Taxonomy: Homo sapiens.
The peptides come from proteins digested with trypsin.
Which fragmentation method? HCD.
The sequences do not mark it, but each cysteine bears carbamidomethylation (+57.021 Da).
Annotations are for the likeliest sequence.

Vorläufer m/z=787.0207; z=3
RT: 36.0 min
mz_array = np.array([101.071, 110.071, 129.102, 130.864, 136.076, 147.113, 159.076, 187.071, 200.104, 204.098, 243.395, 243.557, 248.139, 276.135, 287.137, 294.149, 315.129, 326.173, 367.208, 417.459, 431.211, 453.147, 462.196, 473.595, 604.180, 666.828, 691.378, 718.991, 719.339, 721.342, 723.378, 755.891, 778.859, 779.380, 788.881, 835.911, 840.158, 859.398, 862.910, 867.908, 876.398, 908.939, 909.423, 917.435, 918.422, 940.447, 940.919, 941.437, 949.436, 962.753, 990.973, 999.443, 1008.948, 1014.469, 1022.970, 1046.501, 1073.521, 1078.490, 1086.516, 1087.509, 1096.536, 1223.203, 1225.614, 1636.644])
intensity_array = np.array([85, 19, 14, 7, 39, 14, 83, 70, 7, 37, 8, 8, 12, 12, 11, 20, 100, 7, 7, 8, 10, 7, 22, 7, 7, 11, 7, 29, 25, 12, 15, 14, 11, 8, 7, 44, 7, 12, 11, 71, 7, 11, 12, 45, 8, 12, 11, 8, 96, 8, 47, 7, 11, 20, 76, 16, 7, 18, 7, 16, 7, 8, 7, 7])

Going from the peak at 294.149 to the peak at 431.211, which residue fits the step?
The gap amounts to 137.062; the matching residue is histidine (H) at residue mass 137.059.

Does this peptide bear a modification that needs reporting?
Yes. Modification list: oxidation on M18.

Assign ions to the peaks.
y1 +K 147.113
y2 +M[Oxidation] 294.149
y3 +H 431.211
y11^2 666.828
y12^2 +L 723.378
y14^2 +CE 867.908
y15^2 +Y 949.436
y16^2 +F 1022.970
b2 +DA 187.071
b3 +Q 315.129
b4 +F 462.196
y1-H2O 129.102
y2-H2O 276.135
y3-CH4SO 367.208
y13-NH3^2 779.380
y14-CH4SO^2 835.911
y14-NH3^2 859.398
y15-CH4SO^2 917.435
y15-NH3^2 940.919
y16-CH4SO^2 990.973
y16-NH3^2 1014.469
y17-NH3^2 1078.490
a2 159.076
a3 287.137
internal AQ 200.104
internal YCE 453.147
immonium Q 101.071
immonium H 110.071
immonium Y 136.076

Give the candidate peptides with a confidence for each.
DAQFYCELNYRLPSGNHM[Oxidation]K
How sure: almost certain

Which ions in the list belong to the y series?
y1, y2, y3, y11, y12, y14, y15 and y16.

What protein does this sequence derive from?
Cell surface glycoprotein MUC18 (MCAM, P43121), residues 218 to 236.

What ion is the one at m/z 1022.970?
At m/z 1022.970: y16^2, corresponding to the last 16 residues (FYCELNYRLPSGNHMK), charge 2+.

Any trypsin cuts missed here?
1 found, after R11.